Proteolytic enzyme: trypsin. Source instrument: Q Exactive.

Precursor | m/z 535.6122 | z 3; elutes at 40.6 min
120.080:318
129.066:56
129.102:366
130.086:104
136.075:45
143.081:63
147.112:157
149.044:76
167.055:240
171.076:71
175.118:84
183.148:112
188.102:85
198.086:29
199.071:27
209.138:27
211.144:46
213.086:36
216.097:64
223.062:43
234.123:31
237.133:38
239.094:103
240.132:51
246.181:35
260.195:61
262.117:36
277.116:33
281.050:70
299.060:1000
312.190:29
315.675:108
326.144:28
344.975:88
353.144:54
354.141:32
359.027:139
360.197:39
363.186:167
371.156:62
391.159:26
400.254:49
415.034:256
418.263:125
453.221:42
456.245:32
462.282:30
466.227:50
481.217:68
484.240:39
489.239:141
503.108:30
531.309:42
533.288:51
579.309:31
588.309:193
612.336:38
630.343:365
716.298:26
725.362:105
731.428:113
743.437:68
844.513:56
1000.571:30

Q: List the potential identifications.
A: NTQNFEKLPDGTIK, near certain

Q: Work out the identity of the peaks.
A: Imm-F 120.080, y1-18 129.102, y1-17 130.086, y1 147.112, a2 188.102, b2-18 198.086, b2-17 199.071, b2 216.097, y2 260.195, y6^2 315.675, b3-18 326.144, PDGT internal 371.156, NFE internal 391.159, y4-18 400.254, y4 418.263, PDGTI internal 484.240, y5 533.288, y6-18 612.336, y6 630.343, b6-18 716.298, y9 1000.571